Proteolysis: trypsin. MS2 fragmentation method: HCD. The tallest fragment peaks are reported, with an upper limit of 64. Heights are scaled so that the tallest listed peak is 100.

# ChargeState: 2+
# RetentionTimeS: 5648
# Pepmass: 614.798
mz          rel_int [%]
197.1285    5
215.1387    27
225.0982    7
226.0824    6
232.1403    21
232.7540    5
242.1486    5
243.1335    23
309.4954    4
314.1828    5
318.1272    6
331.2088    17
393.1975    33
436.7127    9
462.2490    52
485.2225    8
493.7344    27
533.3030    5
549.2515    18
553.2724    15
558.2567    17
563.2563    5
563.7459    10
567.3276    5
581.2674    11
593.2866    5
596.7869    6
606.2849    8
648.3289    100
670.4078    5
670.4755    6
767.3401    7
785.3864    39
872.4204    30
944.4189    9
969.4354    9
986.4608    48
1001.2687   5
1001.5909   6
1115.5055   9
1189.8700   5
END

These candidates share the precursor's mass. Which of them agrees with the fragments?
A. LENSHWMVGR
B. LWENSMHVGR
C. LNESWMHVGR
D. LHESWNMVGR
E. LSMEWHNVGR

The peptide is LENSHWMVGR (A). Matched ions (b and y): 15 for A, 4 for B, 8 for C, 6 for D and 4 for E.

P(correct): 99%
Peak assignments: 215.1387 [a2]; 225.0982 [internal SH]; 232.1403 [y2]; 243.1335 [b2]; 314.1828 [y3-NH3]; 318.1272 [internal WM]; 331.2088 [y3]; 393.1975 [y6^2+]; 436.7127 [y7^2+]; 462.2490 [y4]; 485.2225 [y8-NH3^2+]; 493.7344 [y8^2+]; 549.2515 [y9-H2O^2+]; 553.2724 [a5]; 558.2567 [y9^2+]; 563.2563 [b5-H2O]; 581.2674 [b5]; 606.2849 [precursor-NH3^2+]; 648.3289 [y5]; 767.3401 [b6]; 785.3864 [y6]; 872.4204 [y7]; 969.4354 [y8-NH3]; 986.4608 [y8]; 1115.5055 [y9]